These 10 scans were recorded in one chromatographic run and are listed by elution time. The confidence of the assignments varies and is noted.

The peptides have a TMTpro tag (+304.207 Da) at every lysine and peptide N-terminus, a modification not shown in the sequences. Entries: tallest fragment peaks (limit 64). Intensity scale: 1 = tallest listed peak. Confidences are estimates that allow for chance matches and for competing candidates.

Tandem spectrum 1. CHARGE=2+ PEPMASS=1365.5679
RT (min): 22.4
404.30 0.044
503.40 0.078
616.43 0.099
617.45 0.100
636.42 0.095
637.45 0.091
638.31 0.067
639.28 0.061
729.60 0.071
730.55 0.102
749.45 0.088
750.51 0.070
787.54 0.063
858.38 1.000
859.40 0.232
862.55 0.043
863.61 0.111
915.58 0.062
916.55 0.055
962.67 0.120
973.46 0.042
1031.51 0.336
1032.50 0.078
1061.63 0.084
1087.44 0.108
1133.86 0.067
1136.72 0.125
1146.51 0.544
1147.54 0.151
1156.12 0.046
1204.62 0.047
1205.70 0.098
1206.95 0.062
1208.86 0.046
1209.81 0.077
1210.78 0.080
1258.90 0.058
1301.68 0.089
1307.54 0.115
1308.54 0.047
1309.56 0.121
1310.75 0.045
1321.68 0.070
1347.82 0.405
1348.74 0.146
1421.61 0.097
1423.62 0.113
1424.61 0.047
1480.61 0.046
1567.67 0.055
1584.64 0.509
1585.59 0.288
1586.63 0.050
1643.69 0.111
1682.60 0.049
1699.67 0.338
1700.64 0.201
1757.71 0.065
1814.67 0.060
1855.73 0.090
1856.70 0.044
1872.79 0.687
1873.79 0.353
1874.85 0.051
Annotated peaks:
mz,ion
638.31,y6
858.38,y8
859.40,y8 isotope
973.46,y9
1031.51,b8
1032.50,b8 isotope
1087.44,y10
1146.51,b9
1147.54,b9 isotope
1307.54,y12
1308.54,y12 isotope
1309.56,b10
1310.75,b10 isotope
1421.61,y13
1423.62,b11
1424.61,b11 isotope
1480.61,b12
1567.67,y14-NH3
1584.64,y14
1585.59,y14 isotope
1643.69,b13
1682.60,y15-NH3
1699.67,y15
1700.64,y15 isotope
1757.71,b14
1814.67,y16
1855.73,b15-NH3
1856.70,b15-NH3 isotope
1872.79,b15
1873.79,b15 isotope
Proposed sequence: GGGYGGYDDYNGYNDGYGFGSDR, 99%

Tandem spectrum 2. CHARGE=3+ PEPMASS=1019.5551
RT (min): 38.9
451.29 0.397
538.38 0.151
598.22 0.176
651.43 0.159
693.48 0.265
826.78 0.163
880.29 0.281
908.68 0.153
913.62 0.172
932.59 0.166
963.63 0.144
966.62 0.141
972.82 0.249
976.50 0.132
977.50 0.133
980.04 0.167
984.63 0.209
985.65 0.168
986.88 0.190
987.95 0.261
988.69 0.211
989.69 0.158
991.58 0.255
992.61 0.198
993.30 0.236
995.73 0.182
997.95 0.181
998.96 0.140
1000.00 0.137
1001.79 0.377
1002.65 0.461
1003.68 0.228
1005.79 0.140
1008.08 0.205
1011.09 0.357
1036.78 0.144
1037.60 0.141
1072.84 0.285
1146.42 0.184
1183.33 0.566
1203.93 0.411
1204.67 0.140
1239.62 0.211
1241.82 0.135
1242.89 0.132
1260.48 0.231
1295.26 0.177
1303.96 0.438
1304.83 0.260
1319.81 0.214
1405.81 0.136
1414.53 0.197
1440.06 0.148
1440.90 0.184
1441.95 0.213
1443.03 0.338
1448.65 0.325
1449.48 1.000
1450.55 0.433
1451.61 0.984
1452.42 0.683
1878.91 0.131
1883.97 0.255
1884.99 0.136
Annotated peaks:
mz,ion
451.29,y1
538.38,y2
598.22,b5^2+
651.43,y3
826.78,b10^2+
908.68,b11^2+
913.62,y5
963.63,b12-H2O^2+
966.62,y6-H2O
972.82,b12^2+
980.04,y15-H2O^2+
984.63,y6
1072.84,b14^2+
1146.42,b15^2+
1203.93,b16^2+
1241.82,y8
1242.89,y8 isotope
1260.48,b17^2+
1303.96,b18^2+
Proposed sequence: KQ(+0.98)TIDNSQGAYQEAFDISK, 40%; KQTIDN(+0.98)SQGAYQEAFDISK, 25%; KQTIDNSQ(+0.98)GAYQEAFDISK, 20%; KQTIDNSQGAYQ(+0.98)EAFDISK, 5%

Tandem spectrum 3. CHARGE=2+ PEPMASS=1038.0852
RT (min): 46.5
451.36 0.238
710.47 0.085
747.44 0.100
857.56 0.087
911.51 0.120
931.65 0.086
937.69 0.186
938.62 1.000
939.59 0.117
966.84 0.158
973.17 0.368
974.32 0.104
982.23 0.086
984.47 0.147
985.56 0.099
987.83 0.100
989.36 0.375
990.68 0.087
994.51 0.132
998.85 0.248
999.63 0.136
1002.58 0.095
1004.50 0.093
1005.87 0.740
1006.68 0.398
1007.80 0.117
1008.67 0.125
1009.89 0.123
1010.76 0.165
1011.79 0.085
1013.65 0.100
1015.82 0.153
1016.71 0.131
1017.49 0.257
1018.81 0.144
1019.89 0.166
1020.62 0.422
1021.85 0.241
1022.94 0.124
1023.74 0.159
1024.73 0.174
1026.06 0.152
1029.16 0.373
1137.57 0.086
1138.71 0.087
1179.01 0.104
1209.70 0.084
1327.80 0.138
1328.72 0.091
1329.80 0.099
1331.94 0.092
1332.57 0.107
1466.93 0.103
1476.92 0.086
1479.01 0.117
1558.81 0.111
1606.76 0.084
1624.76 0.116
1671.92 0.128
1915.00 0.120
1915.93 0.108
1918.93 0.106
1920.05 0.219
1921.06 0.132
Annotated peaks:
mz,ion
451.36,y1
747.44,b4
937.69,y6
1005.87,b6-H2O
1006.68,b6-H2O isotope
1023.74,b6
1029.16,prec-H2O^2+
1138.71,b7
1209.70,b8
1466.93,b10
1558.81,y11
1624.76,b12
1671.92,y12
Proposed sequence: VITEYLN(+0.98)AQESAK, 60%

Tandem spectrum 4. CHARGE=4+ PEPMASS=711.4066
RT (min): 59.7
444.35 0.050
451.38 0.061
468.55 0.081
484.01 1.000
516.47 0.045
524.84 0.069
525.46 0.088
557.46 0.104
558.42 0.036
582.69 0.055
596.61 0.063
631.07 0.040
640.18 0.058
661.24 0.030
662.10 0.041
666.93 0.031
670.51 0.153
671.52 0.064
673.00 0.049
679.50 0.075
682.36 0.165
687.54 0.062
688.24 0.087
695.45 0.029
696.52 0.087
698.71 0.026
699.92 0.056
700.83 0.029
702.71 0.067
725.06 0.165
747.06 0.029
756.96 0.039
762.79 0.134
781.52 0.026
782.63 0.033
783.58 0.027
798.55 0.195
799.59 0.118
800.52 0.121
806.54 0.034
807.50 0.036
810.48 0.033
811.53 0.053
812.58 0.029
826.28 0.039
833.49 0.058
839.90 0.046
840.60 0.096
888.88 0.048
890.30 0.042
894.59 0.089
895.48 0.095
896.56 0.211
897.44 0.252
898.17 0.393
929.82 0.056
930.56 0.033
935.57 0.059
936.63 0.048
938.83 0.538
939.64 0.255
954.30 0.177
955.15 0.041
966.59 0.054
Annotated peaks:
mz,ion
444.35,y4
468.55,y8^2+
484.01,b3^2+
557.46,y5
558.42,y5 isotope
670.51,y6
671.52,y6 isotope
682.36,b13^3+
696.52,b7^2+ or y19-H2O^3+
725.06,b14^3+
762.79,b15^3+
798.55,y7
799.59,y7 isotope
800.52,b16^3+
897.44,b11^2+
935.57,y8
938.83,y17^2+
954.30,b12^2+
966.59,b3
Proposed sequence: KNDPQSITADDLHQLLVVAR picked at isotope +1, 85%

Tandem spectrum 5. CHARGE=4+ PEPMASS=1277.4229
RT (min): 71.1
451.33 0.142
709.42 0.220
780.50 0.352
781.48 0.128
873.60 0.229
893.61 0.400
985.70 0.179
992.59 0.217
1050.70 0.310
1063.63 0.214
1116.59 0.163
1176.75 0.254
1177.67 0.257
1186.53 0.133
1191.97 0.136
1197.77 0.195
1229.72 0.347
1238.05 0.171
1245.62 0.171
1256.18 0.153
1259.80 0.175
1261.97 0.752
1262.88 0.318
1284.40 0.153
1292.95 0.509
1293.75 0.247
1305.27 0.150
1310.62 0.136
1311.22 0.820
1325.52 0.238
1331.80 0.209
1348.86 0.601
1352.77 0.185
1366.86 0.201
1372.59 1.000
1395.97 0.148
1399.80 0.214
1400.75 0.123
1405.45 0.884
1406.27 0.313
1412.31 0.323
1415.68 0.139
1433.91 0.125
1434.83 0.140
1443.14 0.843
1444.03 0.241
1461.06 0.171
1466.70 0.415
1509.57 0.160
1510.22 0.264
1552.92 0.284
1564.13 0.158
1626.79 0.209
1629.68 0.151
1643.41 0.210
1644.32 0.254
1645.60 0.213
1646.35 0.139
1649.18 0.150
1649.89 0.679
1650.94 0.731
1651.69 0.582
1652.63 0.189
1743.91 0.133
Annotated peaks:
mz,ion
451.33,y1
709.42,y3
780.50,y4
781.48,y4 isotope
873.60,b5
893.61,y5
985.70,y18^3+
992.59,y6
1063.63,y7
1116.59,b7
1176.75,y8
1186.53,b24^3+ or b8-NH3
1191.97,y24^3+
1229.72,b25^3+
1261.97,y17^2+
1292.95,b18^2+
1331.80,b9
1405.45,b30^3+
1415.68,b10-NH3
1443.14,b31^3+
1466.70,b32^3+
1743.91,y23^2+
Proposed sequence: IINLDNESQTTSSSNNEKPGEQEKEEDIAVLAEEK picked at isotope +1, 45%; IINLDNESQTTSSSNN(+0.98)EKPGEQEKEEDIAVLAEEK, 15%; IINLDNESQTTSSSN(+0.98)NEKPGEQEKEEDIAVLAEEK, 15%; IINLDNESQTTSSSNNEKPGEQ(+0.98)EKEEDIAVLAEEK, 5%

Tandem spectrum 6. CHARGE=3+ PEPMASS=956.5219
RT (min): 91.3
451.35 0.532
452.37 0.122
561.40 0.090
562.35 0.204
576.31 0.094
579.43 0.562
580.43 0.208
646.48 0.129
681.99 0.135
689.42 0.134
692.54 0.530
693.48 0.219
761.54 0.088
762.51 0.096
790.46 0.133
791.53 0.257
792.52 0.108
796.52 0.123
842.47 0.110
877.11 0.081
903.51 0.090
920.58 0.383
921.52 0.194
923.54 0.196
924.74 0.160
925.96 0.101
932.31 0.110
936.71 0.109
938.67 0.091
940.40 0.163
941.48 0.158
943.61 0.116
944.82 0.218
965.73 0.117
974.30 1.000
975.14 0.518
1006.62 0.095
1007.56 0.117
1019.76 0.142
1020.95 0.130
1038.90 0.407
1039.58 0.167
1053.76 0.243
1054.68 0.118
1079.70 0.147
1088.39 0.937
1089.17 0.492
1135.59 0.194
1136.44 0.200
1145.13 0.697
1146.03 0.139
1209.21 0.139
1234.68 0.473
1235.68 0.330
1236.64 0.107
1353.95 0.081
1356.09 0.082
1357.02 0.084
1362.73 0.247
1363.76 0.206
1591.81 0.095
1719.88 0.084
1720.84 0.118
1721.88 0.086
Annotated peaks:
mz,ion
451.35,y1
452.37,y1 isotope
561.40,y2-H2O
562.35,y2-NH3
576.31,b3
579.43,y2
580.43,y2 isotope
646.48,b10^2+
681.99,b11^2+
689.42,b4
692.54,y3
693.48,y3 isotope
762.51,a5
790.46,b5
791.53,y4
792.52,y4 isotope
920.58,y5
921.52,y5 isotope
965.73,b16-H2O^2+
974.30,b16^2+
1006.62,b7
1019.76,y6
1038.90,b17^2+
1079.70,b18-H2O^2+
1088.39,b18^2+
1135.59,b8
1145.13,b19^2+
1234.68,b9
1235.68,b9 isotope
1362.73,b11
1363.76,b11 isotope
1719.88,b14
Proposed sequence: EAALTSEEVGADLEQ(+0.98)VEVLQK, 45%

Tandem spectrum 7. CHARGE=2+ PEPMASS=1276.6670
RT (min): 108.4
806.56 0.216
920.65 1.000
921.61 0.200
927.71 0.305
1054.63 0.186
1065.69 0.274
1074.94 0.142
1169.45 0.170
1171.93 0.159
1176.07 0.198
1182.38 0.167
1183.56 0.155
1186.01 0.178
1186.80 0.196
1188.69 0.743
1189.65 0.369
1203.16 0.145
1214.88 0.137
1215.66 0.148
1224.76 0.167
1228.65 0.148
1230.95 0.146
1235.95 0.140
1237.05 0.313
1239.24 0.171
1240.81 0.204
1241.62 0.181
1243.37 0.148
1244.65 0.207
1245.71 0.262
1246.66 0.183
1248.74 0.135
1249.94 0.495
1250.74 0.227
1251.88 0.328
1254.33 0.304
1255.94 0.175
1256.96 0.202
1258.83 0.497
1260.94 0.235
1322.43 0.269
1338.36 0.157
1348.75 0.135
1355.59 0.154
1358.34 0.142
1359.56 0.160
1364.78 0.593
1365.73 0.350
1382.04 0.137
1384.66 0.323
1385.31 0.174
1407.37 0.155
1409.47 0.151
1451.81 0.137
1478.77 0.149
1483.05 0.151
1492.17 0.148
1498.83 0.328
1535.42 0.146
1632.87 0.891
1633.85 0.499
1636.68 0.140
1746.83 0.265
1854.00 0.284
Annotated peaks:
mz,ion
806.56,b5
920.65,b6
921.61,b6 isotope
1054.63,y8
1188.69,b9
1189.65,b9 isotope
1364.78,y11
1365.73,y11 isotope
1384.66,b11
1478.77,y12
1498.83,b12
1632.87,y14
1633.85,y14 isotope
1746.83,y15
1854.00,b15
Proposed sequence: ISTSLNPGNPVNNQIFLQEY, 90%

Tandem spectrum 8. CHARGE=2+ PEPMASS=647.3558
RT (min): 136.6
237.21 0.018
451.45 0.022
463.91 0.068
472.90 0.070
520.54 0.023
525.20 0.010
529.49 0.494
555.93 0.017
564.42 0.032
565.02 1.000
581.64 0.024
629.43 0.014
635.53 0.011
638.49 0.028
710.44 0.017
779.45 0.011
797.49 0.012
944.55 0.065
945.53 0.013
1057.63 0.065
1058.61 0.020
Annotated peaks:
mz,ion
237.21,y2
564.42,b2-NH3
638.49,prec-H2O^2+
710.44,b3
779.45,b4-H2O
797.49,b4
944.55,b5
945.53,b5 isotope
1057.63,b6
1058.61,b6 isotope
Proposed sequence: YLESFLAF, 90%

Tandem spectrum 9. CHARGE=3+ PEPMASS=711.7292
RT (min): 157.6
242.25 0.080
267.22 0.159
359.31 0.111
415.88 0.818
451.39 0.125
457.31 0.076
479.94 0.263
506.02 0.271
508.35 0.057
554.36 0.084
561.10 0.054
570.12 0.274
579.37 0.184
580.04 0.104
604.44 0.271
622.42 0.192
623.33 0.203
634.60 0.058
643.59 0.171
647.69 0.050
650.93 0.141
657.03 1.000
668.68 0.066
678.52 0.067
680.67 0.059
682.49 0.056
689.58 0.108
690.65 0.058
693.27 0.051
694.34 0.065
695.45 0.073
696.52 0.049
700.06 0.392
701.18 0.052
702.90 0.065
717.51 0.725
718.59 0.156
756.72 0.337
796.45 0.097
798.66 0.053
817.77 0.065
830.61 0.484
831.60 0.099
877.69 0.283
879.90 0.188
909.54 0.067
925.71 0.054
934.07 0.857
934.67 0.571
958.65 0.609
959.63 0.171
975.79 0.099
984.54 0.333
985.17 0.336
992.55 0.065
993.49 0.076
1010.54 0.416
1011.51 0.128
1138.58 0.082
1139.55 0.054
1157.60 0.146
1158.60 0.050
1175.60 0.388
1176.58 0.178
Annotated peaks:
mz,ion
267.22,y2
359.31,b4^2+ or y6-H2O^2+
479.94,b6^2+
508.35,y4
604.44,b3
622.42,y5
634.60,b9-H2O^2+
643.59,b9^2+
700.06,b10^2+
717.51,b4
718.59,b4 isotope
756.72,b11^2+
830.61,b5
831.60,b5 isotope
877.69,b13^2+
934.07,b14^2+
958.65,b6
959.63,b6 isotope
975.79,b15-H2O^2+
984.54,b15^2+
1157.60,y10-H2O
1175.60,y10
1176.58,y10 isotope
Proposed sequence: LEGLIQPDDLINQLTF, 90%

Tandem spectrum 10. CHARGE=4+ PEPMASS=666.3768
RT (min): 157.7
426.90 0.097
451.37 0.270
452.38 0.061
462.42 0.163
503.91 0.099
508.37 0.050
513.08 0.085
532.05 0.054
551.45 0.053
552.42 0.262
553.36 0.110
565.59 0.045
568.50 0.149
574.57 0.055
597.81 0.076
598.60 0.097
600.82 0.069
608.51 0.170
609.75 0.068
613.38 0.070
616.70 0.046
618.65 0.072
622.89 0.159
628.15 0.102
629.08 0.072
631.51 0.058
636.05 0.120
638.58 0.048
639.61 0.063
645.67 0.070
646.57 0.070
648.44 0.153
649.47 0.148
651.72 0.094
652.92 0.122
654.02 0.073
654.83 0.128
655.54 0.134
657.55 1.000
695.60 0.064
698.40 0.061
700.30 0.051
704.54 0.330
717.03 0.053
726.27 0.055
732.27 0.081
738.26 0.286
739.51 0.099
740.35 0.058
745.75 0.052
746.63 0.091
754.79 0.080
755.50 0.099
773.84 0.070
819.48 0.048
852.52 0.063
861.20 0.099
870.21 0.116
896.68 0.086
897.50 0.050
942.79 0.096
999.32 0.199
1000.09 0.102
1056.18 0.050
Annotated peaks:
mz,ion
451.37,y1
452.38,y1 isotope
552.42,y2
553.36,y2 isotope
628.15,b9^2+
648.44,y3-NH3
704.54,y9^2+
819.48,y11^2+
852.52,b5
870.21,y12^2+
942.79,b14^2+
999.32,b15^2+
Proposed sequence: SYLALATETVDMFHILTK picked at isotope +1, 99%

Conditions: The sample was taken from Homo sapiens. HEK293T cells were subjected to Torin1 treatment or withdrawal of single amino acids, and newly synthesized proteins were labelled with azidohomoalanine, enriched on streptavidin and quantified by TMTpro 16plex. Sample conditions: strain: HEK293T; material: cultured cells; extract: AHA-labelled newly synthesized proteins, streptavidin enrichment. Protein cleavage by trypsin. Instrument: Orbitrap Fusion Lumos (fragmentation by CID). MS2 resolution: low (0.5 m/z tolerance).